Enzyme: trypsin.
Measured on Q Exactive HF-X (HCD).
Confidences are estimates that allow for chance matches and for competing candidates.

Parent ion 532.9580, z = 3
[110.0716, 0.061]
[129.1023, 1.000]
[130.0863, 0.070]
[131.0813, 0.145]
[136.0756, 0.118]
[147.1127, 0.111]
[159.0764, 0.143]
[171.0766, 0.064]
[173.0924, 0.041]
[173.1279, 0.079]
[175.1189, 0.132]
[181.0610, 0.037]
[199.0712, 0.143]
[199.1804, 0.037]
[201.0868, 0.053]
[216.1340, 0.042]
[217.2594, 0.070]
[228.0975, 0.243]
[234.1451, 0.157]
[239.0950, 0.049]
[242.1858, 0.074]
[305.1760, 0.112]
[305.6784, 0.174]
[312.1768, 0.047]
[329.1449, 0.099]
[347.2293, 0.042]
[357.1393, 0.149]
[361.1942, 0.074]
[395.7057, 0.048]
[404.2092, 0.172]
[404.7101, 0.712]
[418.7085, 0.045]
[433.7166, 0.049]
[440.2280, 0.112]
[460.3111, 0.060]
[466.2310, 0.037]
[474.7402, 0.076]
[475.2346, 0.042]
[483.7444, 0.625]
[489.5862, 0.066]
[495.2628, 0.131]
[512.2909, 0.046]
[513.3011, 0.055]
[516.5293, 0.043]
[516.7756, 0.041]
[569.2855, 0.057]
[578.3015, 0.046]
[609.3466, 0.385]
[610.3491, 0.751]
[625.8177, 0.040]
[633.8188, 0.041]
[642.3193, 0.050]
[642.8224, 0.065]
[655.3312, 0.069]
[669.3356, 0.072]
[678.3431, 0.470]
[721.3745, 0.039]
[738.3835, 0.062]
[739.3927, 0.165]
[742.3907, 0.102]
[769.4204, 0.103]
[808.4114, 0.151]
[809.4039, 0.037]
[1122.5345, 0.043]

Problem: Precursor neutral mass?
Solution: (m/z − 1.00728) × 3 = 1595.852 Da.

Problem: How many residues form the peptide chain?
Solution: 14 residues long.

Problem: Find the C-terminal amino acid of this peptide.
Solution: Lysine [K].

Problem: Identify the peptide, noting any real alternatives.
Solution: LKAEEEKGHDLLSK
Confidence in the match: 0.99

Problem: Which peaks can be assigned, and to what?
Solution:
| m/z | ion |
|---|---|
| 147.11 | y1+ |
| 234.15 | y2+ |
| 347.23 | y3+ |
| 460.31 | y4+ |
| 769.42 | y7+ |
| 578.30 | y10++ |
| 642.82 | y11++ |
| 678.34 | y12++ |
| 742.39 | y13++ |
| 495.26 | y13+++ |
| 242.19 | b2+ |
| 569.29 | b10++ |
| 625.82 | b11++ |
| 129.10 | y1-H2O+ |
| 130.09 | y1-NH3+ |
| 216.13 | y2-H2O+ |
| 633.82 | y11-H2O++ |
| 669.34 | y12-H2O++ |
| 110.07 | imm. H |